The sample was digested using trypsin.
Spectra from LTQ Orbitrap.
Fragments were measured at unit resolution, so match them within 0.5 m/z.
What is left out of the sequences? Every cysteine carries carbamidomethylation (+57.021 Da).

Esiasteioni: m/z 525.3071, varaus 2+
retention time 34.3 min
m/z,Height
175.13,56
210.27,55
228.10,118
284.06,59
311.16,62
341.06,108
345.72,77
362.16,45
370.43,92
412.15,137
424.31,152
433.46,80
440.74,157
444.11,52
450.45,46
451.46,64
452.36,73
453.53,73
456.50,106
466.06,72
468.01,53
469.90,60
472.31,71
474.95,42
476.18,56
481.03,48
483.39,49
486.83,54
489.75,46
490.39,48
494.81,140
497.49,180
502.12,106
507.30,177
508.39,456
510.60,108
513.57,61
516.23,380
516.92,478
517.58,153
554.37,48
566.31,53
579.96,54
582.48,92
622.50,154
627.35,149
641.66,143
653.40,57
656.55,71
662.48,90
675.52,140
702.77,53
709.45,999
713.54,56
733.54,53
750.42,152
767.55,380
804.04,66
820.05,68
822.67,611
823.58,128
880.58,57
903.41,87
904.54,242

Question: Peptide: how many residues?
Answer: A total of 9 residues.

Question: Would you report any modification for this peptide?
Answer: Yes, the peptide bears a heavy SILAC label on K9.

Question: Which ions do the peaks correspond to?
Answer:
| m/z | ion |
|---|---|
| 508.39 | y4 |
| 622.50 | y5 +N |
| 709.45 | y6 +S |
| 822.67 | y7 +I |
| 412.15 | y7(2+) |
| 228.10 | b2 +IN |
| 341.06 | b3 +I |
| 656.55 | b6 +SNN |
| 490.39 | y4-H2O |
| 210.27 | b2-H2O |
| 880.58 | b8-NH3 |
| 516.23 | precursor-H2O(2+) |
| 823.58 | y7+i |

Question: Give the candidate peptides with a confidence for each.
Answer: INISNNLQK(+6) (probable)

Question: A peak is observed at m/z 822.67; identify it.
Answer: m/z: 822.67 | Ion: y7 | Description: the last 7 residues (ISNNLQK), charge 1+